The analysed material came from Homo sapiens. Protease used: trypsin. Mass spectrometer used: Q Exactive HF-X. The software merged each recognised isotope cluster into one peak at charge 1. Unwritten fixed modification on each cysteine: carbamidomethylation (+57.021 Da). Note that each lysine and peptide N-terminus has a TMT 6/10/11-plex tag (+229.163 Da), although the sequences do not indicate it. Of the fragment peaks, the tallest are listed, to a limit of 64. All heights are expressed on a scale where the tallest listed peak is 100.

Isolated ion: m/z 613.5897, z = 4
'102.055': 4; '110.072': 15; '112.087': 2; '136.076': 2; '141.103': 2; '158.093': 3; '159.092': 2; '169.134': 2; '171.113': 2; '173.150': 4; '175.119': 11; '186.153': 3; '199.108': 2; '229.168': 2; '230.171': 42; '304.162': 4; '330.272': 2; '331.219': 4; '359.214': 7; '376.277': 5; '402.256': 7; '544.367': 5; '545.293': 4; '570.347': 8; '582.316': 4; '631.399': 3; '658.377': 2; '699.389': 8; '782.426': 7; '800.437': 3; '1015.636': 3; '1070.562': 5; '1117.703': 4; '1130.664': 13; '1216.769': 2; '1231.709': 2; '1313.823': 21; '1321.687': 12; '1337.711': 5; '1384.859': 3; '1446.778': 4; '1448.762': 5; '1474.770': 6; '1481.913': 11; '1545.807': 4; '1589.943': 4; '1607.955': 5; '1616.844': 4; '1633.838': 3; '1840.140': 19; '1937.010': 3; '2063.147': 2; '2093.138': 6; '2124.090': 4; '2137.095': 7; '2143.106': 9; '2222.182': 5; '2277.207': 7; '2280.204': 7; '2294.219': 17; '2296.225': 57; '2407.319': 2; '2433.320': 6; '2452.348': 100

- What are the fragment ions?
  m/z 175.119: y1 +R
m/z 1321.687: y10
m/z 2093.138: y14
m/z 359.214: b1 +E
m/z 545.293: b2 +W
m/z 658.377: b3 +L
m/z 1015.636: b4 +K
m/z 1130.664: b5 +D
m/z 1231.709: b6 +T
m/z 1448.762: b8 +CG
m/z 1633.838: b10 +AN
m/z 158.093: y1-NH3
m/z 331.219: a1
m/z 102.055: immonium E
m/z 112.087: immonium R-NH3
m/z 159.092: immonium W
m/z 230.171: cleaved tag

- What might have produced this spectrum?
  EWLKDTCGANAKQSR (99%)

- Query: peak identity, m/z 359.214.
  The m/z 359.214 peak is b1, meaning the first residue (E), charge 1+.

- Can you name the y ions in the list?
  y1, y10 and y14.

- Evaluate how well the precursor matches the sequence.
  Calculated m/z: 613.5900; error: -0.5 ppm.

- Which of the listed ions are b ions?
  b1, b2, b3, b4, b5, b6, b8 and b10.